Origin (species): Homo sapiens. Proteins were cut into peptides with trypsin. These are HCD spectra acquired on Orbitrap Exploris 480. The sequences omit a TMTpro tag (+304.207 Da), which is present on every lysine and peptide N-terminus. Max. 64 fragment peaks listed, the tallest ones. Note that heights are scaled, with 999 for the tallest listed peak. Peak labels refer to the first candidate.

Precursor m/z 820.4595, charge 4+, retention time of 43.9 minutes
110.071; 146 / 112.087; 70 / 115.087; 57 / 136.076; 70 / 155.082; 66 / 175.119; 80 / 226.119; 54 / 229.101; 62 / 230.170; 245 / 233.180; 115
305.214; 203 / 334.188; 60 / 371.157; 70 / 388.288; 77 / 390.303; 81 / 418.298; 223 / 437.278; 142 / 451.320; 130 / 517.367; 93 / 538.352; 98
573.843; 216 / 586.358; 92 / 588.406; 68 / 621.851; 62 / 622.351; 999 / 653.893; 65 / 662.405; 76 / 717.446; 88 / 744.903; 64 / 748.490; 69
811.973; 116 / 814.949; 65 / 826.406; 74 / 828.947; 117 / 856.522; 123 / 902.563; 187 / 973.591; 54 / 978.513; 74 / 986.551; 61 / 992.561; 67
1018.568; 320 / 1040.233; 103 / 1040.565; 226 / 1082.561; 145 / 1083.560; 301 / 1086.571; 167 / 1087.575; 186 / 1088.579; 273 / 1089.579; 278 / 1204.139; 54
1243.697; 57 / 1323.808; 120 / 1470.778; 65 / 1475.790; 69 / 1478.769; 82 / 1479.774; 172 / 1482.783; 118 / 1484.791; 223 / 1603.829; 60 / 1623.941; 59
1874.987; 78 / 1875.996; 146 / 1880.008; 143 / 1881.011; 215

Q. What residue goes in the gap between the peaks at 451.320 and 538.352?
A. The interval measures 87.032 and matches serine (S), residue mass 87.032.

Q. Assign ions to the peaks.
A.
* 112.087 = immonium R-NH3
* 155.082 = internal PG
* 226.119 = internal GPA
* 229.101 = internal PM
* 305.214 = cleaved tag
* 371.157 = internal PGTN(deam)
* 390.303 = a1
* 418.298 = b1
* 437.278 = b5^2
* 451.320 = y1
* 517.367 = b2
* 538.352 = y2
* 588.406 = b3
* 622.351 = b9^2
* 653.893 = y10-NH3^2
* 662.405 = y10^2
* 717.446 = b4
* 744.903 = b12^2
* 748.490 = y4
* 811.973 = y13^2
* 828.947 = b14^2
* 856.522 = b5-NH3
* 902.563 = y6
* 973.591 = y7
* 978.513 = b17^2
* 1018.568 = y18^2
* 1243.697 = b9
* 1323.808 = y10
* 1470.778 = b12-H2O

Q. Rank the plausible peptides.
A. IVAERPGTN(deam)STGPAPMAPPRAPGPLSK
P(correct): 0.98

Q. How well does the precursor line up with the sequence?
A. Theory gives m/z 820.4598; the error is then -0.4 ppm.

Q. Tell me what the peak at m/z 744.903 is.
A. The ion b12^2 accounts for m/z 744.903: the first 12 residues (IVAERPGTNSTG), charge 2+.

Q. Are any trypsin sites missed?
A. The enzyme failed to cut after R20, giving a count of 1.

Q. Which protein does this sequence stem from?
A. Transcription intermediary factor 1-beta (TRIM28, Q13263), residues 408 to 434.